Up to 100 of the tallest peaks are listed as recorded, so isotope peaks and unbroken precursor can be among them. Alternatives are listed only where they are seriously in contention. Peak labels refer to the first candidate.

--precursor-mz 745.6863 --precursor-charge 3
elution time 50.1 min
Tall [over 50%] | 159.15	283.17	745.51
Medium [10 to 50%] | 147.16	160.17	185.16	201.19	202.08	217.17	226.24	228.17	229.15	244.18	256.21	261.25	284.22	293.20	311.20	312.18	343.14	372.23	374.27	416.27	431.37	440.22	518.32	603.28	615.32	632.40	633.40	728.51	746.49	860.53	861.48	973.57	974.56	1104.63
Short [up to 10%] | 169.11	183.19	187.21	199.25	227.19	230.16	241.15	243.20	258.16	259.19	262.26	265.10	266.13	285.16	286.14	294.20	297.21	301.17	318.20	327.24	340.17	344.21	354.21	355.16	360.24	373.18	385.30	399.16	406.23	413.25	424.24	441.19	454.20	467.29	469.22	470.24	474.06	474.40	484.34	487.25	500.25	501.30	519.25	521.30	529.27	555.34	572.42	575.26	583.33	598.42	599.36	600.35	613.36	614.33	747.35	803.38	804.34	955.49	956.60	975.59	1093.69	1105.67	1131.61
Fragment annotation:
y1 +K	147.16
y2 +N	261.25
y3 +L	374.27
y4 +G	431.37
y5 +S	518.32
y6 +N	632.40
y8 +DL	860.53
y9 +L	973.57
y9^2	487.25
y10 +M	1104.63
b2 +YF	311.20
b3 +Y	474.40
b4 +E	603.28
b8	1131.61
y2-H2O	243.20
y2-NH3	244.18
y6-NH3	615.32
y9-NH3	956.60
b2-H2O	293.20
a2	283.17
a4	575.26
a6	803.38
immonium W	159.15
y5 isotope	519.25
y6 isotope	633.40
y8 isotope	861.48
y9 isotope	974.56
y10 isotope	1105.67
Putative IDs: {"YFYEIDNWMLDLNSGLNK": "99%"}
Modified residues: none | Chemical formula: C103H147N23O31S | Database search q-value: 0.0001 | Protein's organism: Apis mellifera | Residues whose order the peaks leave open: Y1-F2, I5-W8, D11-L12

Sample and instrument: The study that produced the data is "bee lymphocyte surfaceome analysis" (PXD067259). Material from Apis mellifera was analysed. Sample details: material: hemocytes; extract: cell-surface tryptic shaving peptides. Digested with trypsin. Spectra were recorded on Orbitrap Exploris 240 using HCD fragmentation. Fragment m/z values are accurate only to about 0.5.